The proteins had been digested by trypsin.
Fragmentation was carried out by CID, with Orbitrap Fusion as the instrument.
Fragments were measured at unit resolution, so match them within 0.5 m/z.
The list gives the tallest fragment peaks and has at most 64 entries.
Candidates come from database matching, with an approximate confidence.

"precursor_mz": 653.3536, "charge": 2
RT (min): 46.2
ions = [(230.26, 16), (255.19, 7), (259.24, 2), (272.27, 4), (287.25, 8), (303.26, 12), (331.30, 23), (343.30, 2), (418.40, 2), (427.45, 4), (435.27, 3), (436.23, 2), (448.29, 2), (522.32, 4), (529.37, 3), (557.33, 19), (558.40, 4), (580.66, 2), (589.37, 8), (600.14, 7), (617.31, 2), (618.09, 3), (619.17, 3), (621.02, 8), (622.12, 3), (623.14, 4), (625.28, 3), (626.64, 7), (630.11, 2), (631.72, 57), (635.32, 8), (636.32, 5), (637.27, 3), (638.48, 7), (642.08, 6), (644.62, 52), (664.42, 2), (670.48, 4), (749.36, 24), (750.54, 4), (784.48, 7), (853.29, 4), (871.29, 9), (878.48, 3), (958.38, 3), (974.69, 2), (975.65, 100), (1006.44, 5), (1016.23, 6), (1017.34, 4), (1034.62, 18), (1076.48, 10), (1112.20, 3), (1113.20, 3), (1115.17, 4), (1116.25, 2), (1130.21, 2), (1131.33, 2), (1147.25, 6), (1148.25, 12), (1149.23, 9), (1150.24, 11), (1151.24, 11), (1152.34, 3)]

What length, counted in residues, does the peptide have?
Its length is 9 residues.

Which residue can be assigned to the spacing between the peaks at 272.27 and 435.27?
The separation is 163.00, consistent with tyrosine (Y) at residue mass 163.06.

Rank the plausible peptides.
* [TMT6plex]-TPELNSYPR (very high)

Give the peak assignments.
y8 at 975.65, parent-H2O++ at 644.62, y6 at 749.36, b1 at 331.30, b3 at 557.33, b7 at 1034.62, a1 at 303.26, b6 at 871.29, b5 at 784.48, y2-NH3 at 255.19, b4 at 670.48, y6 isotope at 750.54, y4 at 522.32, y2 at 272.27, b3 isotope at 558.40, y7 at 878.48, a3 at 529.37, y3 at 435.27

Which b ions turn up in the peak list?
b1, b3, b4, b5, b6 and b7.

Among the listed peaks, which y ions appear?
y2, y3, y4, y6, y7 and y8.

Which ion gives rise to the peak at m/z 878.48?
The peak at m/z 878.48 belongs to y7, i.e. the last 7 residues (ELNSYPR), charge 1+.

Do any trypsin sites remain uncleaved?
None present.